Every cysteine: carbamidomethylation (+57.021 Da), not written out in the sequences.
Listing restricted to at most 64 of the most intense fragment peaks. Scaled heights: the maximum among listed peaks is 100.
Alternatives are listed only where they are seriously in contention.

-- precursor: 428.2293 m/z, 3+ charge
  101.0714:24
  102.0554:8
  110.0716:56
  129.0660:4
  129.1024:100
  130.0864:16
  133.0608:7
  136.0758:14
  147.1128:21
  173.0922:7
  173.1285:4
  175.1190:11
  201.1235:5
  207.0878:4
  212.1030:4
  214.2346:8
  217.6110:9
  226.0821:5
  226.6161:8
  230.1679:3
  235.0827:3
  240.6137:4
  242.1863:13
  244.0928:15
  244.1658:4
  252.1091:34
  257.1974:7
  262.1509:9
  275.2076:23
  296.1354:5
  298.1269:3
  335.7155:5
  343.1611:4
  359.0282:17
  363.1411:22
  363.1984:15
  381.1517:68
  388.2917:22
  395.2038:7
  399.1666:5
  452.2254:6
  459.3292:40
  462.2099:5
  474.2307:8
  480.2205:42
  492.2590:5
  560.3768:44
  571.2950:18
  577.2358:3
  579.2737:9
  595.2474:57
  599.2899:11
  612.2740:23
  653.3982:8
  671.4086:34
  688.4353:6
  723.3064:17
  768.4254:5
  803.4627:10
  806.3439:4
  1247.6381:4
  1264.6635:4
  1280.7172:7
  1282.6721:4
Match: HNEVDQTALKK
Assignment confidence: near certain, 99%
Formula: C54H91N17O19
Calculated mass: 1281.6677 Da
Mass error: -1.3 ppm
Matched intensity: 75%
Bond coverage: 9 of 10
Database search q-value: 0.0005
Observed mass: 1281.666 Da
Identified fragments: imm. Q = 101.0714, imm. E = 102.0554, imm. H = 110.0716, y1-H2O = 129.1024, y1-NH3 = 130.0864, y1 = 147.1128, internal-TA = 173.0922, internal-NE-H2O = 226.0821, y4++ = 230.1679, b2-NH3 = 235.0827, b4++ = 240.6137, internal-LK = 242.1863, internal-NE = 244.0928, b2 = 252.1091, y2-H2O = 257.1974, y2 = 275.2076, b5++ = 298.1269, y6-H2O++ = 335.7155, internal-NEV = 343.1611, b3-H2O = 363.1411, b3 = 381.1517, y3 = 388.2917, a4 = 452.2254, y4 = 459.3292, b4-H2O = 462.2099, b4 = 480.2205, y5 = 560.3768, b5-H2O = 577.2358, b5 = 595.2474, y6-NH3 = 671.4086, y6 = 688.4353, b6 = 723.3064, y7 = 803.4627, b7-H2O = 806.3439, precursor = 1282.6721

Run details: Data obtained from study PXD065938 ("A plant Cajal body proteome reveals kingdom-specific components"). The origin of the sample is Nicotiana benthamiana. Recorded for this sample: material: leaf; extract: streptavidin-enriched biotinylated proteins; treatment: biotin labelling; method: Q Exactive HF, top7; pooled peak list. Enzyme: trypsin. The software merged each recognised isotope cluster into one peak at charge 1.